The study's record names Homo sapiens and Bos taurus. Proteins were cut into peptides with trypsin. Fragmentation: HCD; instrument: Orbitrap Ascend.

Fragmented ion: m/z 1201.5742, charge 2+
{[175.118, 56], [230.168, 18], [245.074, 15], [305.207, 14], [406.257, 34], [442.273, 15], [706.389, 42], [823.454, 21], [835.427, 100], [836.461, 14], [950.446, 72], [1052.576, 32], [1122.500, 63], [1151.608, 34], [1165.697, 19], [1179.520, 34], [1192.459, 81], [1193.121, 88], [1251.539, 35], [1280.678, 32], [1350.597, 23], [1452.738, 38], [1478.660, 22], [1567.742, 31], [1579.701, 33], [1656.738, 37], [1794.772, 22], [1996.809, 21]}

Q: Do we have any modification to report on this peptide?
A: Yes. The peptide carries the following: a TMTpro tag on the N-terminus.

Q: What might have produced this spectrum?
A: {"(+304.21)-TTTTNTQVEGDDEAAFLER": 0.99}

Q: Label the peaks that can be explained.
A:
  175.118 y1
  706.389 y6
  835.427 y7
  950.446 y8
  1122.500 y10
  1251.539 y11
  1350.597 y12
  1478.660 y13
  1579.701 y14
  1794.772 y16
  406.257 b1
  823.454 b5
  1151.608 b8
  1280.678 b9
  1452.738 b11
  1567.742 b12
  245.074 internal DE